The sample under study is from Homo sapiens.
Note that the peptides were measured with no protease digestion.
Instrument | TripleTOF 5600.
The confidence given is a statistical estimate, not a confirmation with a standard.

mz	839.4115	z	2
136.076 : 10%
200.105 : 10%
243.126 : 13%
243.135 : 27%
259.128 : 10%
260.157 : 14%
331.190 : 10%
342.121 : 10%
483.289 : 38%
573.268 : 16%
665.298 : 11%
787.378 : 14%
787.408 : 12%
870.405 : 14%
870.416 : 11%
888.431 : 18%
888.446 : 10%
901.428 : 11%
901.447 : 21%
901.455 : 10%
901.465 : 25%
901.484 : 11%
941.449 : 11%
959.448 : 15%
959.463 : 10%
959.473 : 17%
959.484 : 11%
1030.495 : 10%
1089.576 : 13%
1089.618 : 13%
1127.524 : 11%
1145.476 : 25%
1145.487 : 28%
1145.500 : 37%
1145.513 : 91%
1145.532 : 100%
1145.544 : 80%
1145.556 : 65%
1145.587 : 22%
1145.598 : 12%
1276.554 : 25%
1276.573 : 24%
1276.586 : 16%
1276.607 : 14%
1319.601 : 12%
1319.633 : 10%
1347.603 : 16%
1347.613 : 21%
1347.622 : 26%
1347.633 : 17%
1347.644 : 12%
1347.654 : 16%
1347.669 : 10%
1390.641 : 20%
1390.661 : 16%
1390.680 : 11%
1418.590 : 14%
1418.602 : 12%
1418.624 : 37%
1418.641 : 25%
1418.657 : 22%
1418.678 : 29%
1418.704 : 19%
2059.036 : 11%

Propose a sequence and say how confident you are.
EDLRSWTAADMAAQI (confidence 0.99)

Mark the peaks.
m/z 260.157: y2
m/z 331.190: y3
m/z 787.378: b6
m/z 888.431: b7
m/z 959.463: b8
m/z 1030.495: b9
m/z 1145.513: b10
m/z 573.268: b10²⁺
m/z 1276.554: b11
m/z 1347.603: b12
m/z 1418.641: b13
m/z 243.135: y2-NH3
m/z 870.405: b7-H2O
m/z 941.449: b8-H2O
m/z 1127.524: b10-H2O
m/z 665.298: b12-H2O²⁺
m/z 1319.601: a12
m/z 1390.641: a13